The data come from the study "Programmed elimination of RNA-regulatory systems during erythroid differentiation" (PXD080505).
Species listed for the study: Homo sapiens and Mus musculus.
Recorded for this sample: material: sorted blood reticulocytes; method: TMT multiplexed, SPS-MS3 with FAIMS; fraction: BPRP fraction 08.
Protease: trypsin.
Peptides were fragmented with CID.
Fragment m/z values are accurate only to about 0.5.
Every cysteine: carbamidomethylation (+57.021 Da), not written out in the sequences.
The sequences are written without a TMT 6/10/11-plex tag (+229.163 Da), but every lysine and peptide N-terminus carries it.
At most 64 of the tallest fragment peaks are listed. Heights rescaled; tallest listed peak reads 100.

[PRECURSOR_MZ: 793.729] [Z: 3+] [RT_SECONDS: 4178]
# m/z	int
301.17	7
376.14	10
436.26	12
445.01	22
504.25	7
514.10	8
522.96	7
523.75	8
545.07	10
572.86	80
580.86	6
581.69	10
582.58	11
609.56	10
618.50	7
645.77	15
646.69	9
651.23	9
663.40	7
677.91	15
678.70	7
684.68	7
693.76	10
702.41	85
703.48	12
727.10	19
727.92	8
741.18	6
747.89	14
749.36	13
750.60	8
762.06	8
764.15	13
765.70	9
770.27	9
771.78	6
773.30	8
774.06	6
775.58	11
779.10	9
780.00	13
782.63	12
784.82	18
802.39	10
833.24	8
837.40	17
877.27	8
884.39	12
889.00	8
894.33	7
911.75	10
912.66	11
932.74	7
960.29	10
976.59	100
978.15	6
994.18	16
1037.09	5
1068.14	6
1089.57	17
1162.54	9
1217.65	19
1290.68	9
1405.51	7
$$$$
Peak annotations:
ion	m/z
y9	1089.57
y10	1217.65
y10^2	609.56
b5	802.39
b9	1162.54
b10	1290.68
b10^2	645.77
b16^2	994.18
y5-NH3	618.50
b9-H2O^2	572.86
y12^2 or b11^2	702.41
y8 or b7	976.59
Potential peptides:
  PCESVSSSVQLPEDELFAR, probability 85%
PTMs: only the fixed ones; Elemental formula: C99[13C]4H164N25[15N]O36S; Matched intensity: 43%; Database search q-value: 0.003; Stretches of unproven order: P1-V5, S6-V9, L11-L16, F17-R19